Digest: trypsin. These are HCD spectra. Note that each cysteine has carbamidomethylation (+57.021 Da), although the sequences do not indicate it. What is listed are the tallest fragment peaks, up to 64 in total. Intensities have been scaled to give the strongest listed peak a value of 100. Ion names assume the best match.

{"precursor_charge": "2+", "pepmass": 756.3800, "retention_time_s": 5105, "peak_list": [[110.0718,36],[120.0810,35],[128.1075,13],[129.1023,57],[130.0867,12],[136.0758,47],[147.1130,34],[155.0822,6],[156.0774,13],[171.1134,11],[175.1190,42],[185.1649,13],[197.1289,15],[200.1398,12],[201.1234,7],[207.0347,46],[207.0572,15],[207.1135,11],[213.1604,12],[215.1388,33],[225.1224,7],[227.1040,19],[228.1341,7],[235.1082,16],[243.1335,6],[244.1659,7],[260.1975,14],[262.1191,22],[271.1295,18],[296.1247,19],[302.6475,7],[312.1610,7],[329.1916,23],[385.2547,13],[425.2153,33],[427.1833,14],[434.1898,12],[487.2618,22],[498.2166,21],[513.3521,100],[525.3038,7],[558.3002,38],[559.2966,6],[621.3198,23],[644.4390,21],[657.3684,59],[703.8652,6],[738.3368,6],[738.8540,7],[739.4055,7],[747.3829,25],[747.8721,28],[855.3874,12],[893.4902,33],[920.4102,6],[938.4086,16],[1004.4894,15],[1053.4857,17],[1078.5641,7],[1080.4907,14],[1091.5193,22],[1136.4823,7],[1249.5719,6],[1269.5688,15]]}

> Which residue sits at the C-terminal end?
Arginine (R)

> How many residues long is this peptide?
Length: 14 residues.

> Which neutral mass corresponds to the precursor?
1510.745 Da = 2 × (m/z − 1.00728).

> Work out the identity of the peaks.
110.0718: immonium H
128.1075: a1
136.0758: immonium Y
175.1190: y1
228.1341: int(VAG)
243.1335: a2
271.1295: b2
312.1610: y3-NH3
329.1916: y3
434.1898: b3
487.2618: y5
558.3002: y6
621.3198: y12++
657.3684: y7
739.4055: y8-NH3
747.3829: precursor-H2O++
747.8721: precursor-NH3++
855.3874: b7
893.4902: y9
1078.5641: y11

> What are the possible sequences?
(+42.01)-LDYGQHVVAGTPGR
Probability: 99%